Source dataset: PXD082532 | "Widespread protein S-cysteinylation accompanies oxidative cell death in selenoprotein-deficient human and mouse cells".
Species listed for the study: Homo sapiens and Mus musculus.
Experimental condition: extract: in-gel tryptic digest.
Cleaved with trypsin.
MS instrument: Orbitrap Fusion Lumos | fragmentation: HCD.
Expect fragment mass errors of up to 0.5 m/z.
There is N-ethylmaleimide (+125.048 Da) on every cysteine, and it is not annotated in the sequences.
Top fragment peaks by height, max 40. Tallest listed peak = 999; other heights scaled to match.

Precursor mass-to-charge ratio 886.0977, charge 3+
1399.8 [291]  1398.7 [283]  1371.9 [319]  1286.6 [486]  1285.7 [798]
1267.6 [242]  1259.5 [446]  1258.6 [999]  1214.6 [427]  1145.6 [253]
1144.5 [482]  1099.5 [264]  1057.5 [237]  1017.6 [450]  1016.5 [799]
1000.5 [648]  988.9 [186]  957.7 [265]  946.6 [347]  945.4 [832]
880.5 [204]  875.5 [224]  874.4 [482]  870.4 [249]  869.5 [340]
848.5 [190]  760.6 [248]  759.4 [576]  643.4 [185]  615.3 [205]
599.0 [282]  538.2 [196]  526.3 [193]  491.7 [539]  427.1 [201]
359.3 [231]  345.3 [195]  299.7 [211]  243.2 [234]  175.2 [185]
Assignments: 175.2 y1, 345.3 y3, 759.4 y5, 874.4 y6, 945.4 y7, 1016.5 y8, 1144.5 y9, 1258.6 y10, 615.3 b5, 1000.5 b9, 1099.5 b10, 1214.6 b11, 1285.7 b12, 643.4 b12 2+, 1398.7 b13, 599.0 b11-H2O 2+, 1267.6 b12-H2O, 880.5 p-H2O 3+, 760.6 y5 isotope, 875.5 y6 isotope, 946.6 y7 isotope, 1017.6 y8 isotope, 1145.6 y9 isotope, 1259.5 y10 isotope, 1286.6 b12 isotope, 1399.8 b13 isotope
Match: ERESLNASIVDAINQAADCWGIR, 99%
Modified residues: only the fixed ones
Molecular formula: C112H178N34O39S
Monoisotopic mass: 2655.2711 Da
Backbone bonds with an ion: 13 of 22
Protein's organism: Homo sapiens
Precursor neutral mass: 2655.271 Da